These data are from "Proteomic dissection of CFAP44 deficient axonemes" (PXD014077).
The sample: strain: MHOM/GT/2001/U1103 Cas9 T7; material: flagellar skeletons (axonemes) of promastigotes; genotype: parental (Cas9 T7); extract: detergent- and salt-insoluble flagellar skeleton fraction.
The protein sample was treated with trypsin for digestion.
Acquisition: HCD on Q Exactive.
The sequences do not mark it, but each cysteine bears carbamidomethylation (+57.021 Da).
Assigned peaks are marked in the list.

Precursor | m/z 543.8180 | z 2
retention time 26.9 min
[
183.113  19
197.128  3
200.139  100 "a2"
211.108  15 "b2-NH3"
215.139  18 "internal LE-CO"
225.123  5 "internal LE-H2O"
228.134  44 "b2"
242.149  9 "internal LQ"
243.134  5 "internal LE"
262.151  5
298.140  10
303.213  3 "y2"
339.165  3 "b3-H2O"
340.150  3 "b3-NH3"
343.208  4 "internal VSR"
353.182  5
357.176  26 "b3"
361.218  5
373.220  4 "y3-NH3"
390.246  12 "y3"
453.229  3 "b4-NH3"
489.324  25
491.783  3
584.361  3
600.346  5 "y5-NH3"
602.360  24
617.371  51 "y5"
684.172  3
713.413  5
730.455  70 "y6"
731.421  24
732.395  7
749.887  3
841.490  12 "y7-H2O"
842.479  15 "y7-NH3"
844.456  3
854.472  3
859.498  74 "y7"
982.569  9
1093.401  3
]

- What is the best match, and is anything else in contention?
  NLELQVSRK [99%]

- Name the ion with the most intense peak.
  m/z 200.139 is due to a2, that is, the first 2 residues (NL), charge 1+, minus CO.

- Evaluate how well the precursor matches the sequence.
  Calculation gives m/z 543.8169, hence an error of +2.0 ppm.